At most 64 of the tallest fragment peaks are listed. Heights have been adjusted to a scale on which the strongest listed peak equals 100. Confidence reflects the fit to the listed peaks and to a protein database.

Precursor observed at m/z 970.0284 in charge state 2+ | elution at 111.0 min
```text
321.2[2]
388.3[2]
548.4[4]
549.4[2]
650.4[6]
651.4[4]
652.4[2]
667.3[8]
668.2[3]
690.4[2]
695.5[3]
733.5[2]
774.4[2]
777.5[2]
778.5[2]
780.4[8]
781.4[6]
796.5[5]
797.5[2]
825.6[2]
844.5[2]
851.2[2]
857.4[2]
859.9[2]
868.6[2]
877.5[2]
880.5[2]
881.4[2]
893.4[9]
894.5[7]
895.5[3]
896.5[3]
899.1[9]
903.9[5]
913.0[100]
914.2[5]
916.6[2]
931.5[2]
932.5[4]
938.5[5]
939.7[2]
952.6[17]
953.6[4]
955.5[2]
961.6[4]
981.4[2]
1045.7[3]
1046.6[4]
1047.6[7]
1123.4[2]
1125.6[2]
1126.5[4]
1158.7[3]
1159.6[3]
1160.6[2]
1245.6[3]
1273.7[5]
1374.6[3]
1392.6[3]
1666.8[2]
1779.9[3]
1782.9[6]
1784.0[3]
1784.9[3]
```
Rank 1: [TMTpro]-C[Carbamidomethyl]SDIISYTFK[TMTpro]P
Conf.: 0.90
Lower-ranked matches: none
Elemental formula: C76[13C]14H141N15[15N]4O25S
Calculated monoisotopic mass: 1938.0418 Da
Mass error: +0.2 ppm
Share of listed intensity explained: 23%
Bond coverage: 6 of 10
From protein: Gem-associated protein 7 (GEMIN7, Q9H840)
Protein's organism: Homo sapiens
Neutral mass: 1938.042 Da
Stretches of unproven order: C1-D3, S6-Y7, K10-P11
Peak assignments: y2 = 548.4 | b3 = 667.3 | b3 13C = 668.2 | y3 = 695.5 | b4 = 780.4 | y4 = 796.5 | y4 13C = 797.5 | b5 = 893.4 | a6 = 952.6 | y6 = 1046.6 | b7-H2O = 1125.6 | b7-NH3 = 1126.5 | y7 = 1159.6 | y7 13C = 1160.6

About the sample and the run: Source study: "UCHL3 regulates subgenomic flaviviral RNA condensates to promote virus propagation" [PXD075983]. Species sampled: Homo sapiens. Experimental condition: strain: HEK293; material: streptavidin pulldown of cell lysate; extract: biotinylated proteins (BASU proximity labelling, streptavidin enrichment); mixed conditions: ZIKV sfRNA-BoxB or control RNA motif, Zika virus or mock infection. Enzyme: trypsin. The instrument was Q Exactive HF, and the fragmentation method was CID. Expect fragment mass errors of up to 0.5 m/z.